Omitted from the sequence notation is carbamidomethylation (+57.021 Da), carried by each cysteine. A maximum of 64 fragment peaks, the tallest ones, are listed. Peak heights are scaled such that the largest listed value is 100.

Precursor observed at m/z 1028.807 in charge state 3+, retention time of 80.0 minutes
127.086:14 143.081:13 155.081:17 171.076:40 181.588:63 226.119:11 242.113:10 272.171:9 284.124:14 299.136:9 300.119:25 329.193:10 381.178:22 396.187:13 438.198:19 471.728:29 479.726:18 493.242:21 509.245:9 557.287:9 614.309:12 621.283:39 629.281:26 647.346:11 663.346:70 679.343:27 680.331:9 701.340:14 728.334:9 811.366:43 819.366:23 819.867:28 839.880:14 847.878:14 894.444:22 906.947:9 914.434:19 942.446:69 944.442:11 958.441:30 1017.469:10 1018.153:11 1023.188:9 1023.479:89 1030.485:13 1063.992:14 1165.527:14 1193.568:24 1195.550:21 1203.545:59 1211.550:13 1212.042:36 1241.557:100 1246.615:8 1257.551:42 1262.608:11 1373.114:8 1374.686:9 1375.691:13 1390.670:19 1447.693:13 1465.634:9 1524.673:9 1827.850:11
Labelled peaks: y13 1241.557 | b8 663.346 | y10 942.446 | y13++ 621.283 | y25++ 13C 1212.042 | y10++ 471.728 | y17++ 13C 819.867 | internal GEP[Oxidation] 300.119 | y17++ 819.366 | internal P[Oxidation]GPPGA 493.242 | b15 1390.670 | y7 701.340 | y18++ 847.878 | internal PGE 284.124 | b16 1447.693 | y25++ 1211.550 | internal P[Oxidation]GPQ 396.187 | y6 614.309 | internal PGA 226.119 | b14 1262.608 | y3 329.193 | internal GAP[Oxidation] 242.113 | y16 1524.673 | internal QGP[Oxidation] 299.136 | y2 272.171 | y5 557.287
Best hit: GLP[Oxidation]GPPGAP[Oxidation]GPQGFQGP[Oxidation]PGEP[Oxidation]GEP[Oxidation]GASGPMGPR
Confidence: 15%
Not ruled out: GLPGPP[Oxidation]GAP[Oxidation]GPQGFQGP[Oxidation]PGEP[Oxidation]GEP[Oxidation]GASGPMGPR (15%)
Precursor neutral mass: 3083.399 Da

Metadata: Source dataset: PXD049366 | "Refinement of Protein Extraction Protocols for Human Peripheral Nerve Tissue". Sample organism: Homo sapiens. Recorded for this sample: material: sural nerve tissue, fresh frozen; extract: 8 M urea, Bioruptor sonication. The protease used was trypsin. Peptides were fragmented with HCD and the spectra were recorded on Orbitrap Eclipse.